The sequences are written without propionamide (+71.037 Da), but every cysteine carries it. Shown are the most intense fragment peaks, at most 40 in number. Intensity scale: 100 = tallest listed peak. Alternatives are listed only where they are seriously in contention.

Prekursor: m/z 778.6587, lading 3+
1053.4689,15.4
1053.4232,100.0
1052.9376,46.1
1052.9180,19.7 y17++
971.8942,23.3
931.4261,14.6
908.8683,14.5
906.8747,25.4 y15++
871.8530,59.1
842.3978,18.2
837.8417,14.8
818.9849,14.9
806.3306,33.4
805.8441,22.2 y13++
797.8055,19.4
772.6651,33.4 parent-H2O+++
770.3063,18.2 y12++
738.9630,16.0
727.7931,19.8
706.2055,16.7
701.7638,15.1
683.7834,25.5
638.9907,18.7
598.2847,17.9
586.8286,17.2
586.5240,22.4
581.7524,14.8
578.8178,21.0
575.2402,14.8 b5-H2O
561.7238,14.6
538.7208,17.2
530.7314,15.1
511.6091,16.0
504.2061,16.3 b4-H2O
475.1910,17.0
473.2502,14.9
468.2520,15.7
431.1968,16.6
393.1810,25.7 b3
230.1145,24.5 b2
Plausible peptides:
#1 TQYEAMASSN(+0.98)MHEAEEWYR | 0.40
Neutral mass: 2332.954 Da

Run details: The sample was sourced from Homo sapiens. Sample conditions: material: cerebral cortex; clinical group: Alzheimer disease; extract: sarkosyl-insoluble fraction. The digest was prepared with trypsin. The instrument used was timsTOF Pro.